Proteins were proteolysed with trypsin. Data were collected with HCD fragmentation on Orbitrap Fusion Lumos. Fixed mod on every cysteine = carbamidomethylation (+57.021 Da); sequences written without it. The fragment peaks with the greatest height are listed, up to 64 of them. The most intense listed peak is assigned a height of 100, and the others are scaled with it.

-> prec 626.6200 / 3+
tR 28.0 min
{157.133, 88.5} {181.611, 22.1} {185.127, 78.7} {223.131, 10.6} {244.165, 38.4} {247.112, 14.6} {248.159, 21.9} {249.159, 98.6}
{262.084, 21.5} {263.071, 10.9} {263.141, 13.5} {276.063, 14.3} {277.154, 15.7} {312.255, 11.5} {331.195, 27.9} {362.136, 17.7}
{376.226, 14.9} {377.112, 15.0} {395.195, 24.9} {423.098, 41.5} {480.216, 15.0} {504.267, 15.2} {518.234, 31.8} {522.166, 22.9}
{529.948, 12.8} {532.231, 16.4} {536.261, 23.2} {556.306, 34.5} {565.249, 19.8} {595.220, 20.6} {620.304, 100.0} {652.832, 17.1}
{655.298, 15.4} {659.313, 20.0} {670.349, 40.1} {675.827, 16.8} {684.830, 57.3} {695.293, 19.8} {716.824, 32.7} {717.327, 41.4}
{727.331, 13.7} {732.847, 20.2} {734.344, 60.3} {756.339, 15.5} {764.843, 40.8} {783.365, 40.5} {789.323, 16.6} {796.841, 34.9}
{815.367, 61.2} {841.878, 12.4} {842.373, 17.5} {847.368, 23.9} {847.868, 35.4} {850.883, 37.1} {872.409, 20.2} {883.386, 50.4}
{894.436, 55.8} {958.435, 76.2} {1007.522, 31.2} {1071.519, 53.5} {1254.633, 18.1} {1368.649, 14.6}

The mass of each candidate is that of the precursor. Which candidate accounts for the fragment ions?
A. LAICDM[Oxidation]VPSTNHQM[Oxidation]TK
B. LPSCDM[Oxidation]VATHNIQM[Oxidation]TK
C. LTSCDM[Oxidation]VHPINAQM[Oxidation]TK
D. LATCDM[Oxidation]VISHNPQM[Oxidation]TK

LATCDM[Oxidation]VISHNPQM[Oxidation]TK, option D.

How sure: secure, 99%
Explained peaks: y5+ at 620.304, a2+ at 157.133, b2+ at 185.127, y8+ at 958.435, y14-CH4SO++ at 815.367, y6+ at 734.344, y12-CH4SO++ at 684.830, y8-CH4SO+ at 894.436, y9+ at 1071.519, internal CDM[Oxidation] at 423.098, y12++ isotope at 717.327, y13-CH4SO++ at 764.843, y6-CH4SO+ at 670.349, y14++ isotope at 847.868, y13++ at 796.841, y5-CH4SO+ at 556.306, y12++ at 716.824, y9-CH4SO+ at 1007.522, y3-CH4SO+ at 331.195, y3+ at 395.195, y14++ at 847.368, y9++ at 536.261, internal CDM[Oxidation]V at 522.166, y2+ at 248.159, y11++ at 659.313, y14+++ at 565.249, internal DM[Oxidation]V at 362.136, b7-H2O+ at 789.323, y9-CH4SO++ at 504.267, internal TCD at 377.112, y12-CH4SO+ at 1368.649